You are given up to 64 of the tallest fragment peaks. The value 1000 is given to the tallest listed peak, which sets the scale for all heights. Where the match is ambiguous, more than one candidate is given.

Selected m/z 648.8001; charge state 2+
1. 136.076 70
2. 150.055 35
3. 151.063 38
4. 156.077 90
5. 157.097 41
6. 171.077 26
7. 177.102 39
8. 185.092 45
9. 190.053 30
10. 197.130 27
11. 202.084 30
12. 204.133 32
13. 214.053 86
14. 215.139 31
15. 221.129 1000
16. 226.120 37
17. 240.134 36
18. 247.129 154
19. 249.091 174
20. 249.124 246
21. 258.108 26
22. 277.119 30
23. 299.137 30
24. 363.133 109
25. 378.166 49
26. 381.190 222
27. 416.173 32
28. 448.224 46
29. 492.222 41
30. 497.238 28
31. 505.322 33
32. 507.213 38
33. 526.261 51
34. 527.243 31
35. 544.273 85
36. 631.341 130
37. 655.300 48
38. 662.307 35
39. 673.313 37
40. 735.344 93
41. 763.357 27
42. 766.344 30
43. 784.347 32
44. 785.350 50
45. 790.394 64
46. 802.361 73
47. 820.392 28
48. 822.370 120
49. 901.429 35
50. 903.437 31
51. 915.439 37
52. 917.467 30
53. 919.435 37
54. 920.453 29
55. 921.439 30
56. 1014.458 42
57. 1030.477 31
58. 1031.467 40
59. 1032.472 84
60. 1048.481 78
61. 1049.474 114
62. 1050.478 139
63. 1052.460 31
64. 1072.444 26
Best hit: TFEEKQGTEID (confident, 99%)
Modified residues: none | Molecular formula: C55H85N13O23 | Calculated monoisotopic mass: 1295.5881 Da | Explained intensity: 48% | Backbone bonds with an ion: 8 of 10 | Source protein: Nucleolin (NCL, P19338) | Location: 445-455 | Species: Homo sapiens
Ion assignments: {"a2": 221.129, "y2": 247.129, "b2": 249.124, "FE internal": 277.119, "b3": 378.166, "b4": 507.213, "y6": 662.307, "b6": 763.357, "y7": 790.394, "b7-H2O": 802.361, "b7": 820.392, "y8-H2O": 901.429, "b8-H2O": 903.437, "y8": 919.435, "b8": 921.439, "y9-H2O": 1030.477, "y9-NH3": 1031.467, "b9-H2O": 1032.472, "y9": 1048.481, "b9": 1050.478}

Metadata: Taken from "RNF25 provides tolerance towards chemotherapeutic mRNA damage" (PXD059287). This one is from Homo sapiens. The sample: strain: HAP1; material: cells; dose: 5 µM; time: 4 hours; extract: diGly (ubiquitin remnant) peptide enrichment. Digestion of the proteins employed trypsin. Recorded with HCD fragmentation (instrument: Q Exactive Plus).